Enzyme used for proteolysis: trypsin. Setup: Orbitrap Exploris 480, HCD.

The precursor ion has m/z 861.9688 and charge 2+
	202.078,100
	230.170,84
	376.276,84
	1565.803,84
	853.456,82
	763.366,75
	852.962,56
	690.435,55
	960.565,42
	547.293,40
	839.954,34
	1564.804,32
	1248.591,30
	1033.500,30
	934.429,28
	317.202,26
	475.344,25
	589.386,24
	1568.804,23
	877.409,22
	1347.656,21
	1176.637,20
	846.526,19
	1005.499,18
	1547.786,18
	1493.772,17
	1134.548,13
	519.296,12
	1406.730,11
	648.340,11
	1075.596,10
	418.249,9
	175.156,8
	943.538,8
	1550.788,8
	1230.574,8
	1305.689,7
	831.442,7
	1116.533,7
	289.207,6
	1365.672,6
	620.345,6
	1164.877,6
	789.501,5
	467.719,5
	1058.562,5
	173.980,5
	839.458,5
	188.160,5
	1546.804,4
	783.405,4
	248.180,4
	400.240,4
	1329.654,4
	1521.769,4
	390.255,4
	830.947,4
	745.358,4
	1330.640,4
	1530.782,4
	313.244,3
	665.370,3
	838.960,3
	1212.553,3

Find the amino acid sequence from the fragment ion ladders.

Precursor record: m/z 861.9688 | charge 2+ | neutral mass 1721.923 Da.

In the y series, reading runs from the C-terminus and begins at water plus a proton (19.018):
y1 376.276: +357.258 = K(+229.16)
y2 475.344: +99.068 = V
y3 589.386: +114.042 = N
y4 690.435: +101.049 = T
y5 789.501: +99.066 = V
y6 846.526: +57.025 = G
y7 960.565: +114.039 = N
y8 1075.596: +115.031 = D
y9 1176.637: +101.041 = T
y10 1305.689: +129.052 = E
y11 1406.730: +101.041 = T
Going from the last y ion to the whole peptide (MH+): 316.20 = S with the terminal +229.16

b ladder from the N-terminus, baseline proton = 1.007:
b1 317.202: +316.195 = S with the terminal +229.16
b2 418.249: +101.047 = T
b3 547.293: +129.044 = E
b4 648.340: +101.047 = T
b5 763.366: +115.026 = D
b6 877.409: +114.043 = N
b7 934.429: +57.020 = G
b8 1033.500: +99.071 = V
b9 1134.548: +101.048 = T
b10 1248.591: +114.043 = N
b11 1347.656: +99.065 = V
From: last b ion; to: whole peptide (MH+ - H2O); difference: 357.26 = K(+229.16)

The sequence assigned to this spectrum is (tmt)-STETDNGVTNVK(tmt), and its computed mass is 1721.920 Da.

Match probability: 0.99
Fragment assignments: 376.28: y(1) +K(tmt), 475.34: y(2) +V, 589.39: y(3) +N, 690.44: y(4) +T, 789.50: y(5) +V, 846.53: y(6) +G, 960.57: y(7) +N, 1075.60: y(8) +D, 1176.64: y(9) +T, 1305.69: y(10) +E, 1406.73: y(11) +T, 317.20: b(1) +(tmt)-S, 418.25: b(2) +T, 547.29: b(3) +E, 648.34: b(4) +T, 763.37: b(5) +D, 877.41: b(6) +N, 934.43: b(7) +G, 1033.50: b(8) +V, 1134.55: b(9) +T, 1248.59: b(10) +N, 1347.66: b(11) +V, 943.54: y(7)-NH3, 1058.56: y(8)-NH3, 400.24: b(2)-H2O, 745.36: b(5)-H2O, 1116.53: b(9)-H2O, 1230.57: b(10)-H2O, 1329.65: b(11)-H2O, 1330.64: b(11)-NH3, 289.21: a(1), 390.26: a(2), 519.30: a(3), 620.35: a(4), 1005.50: a(8), 852.96: precursor-H2O++, 853.46: precursor-NH3++, 230.17: intact tag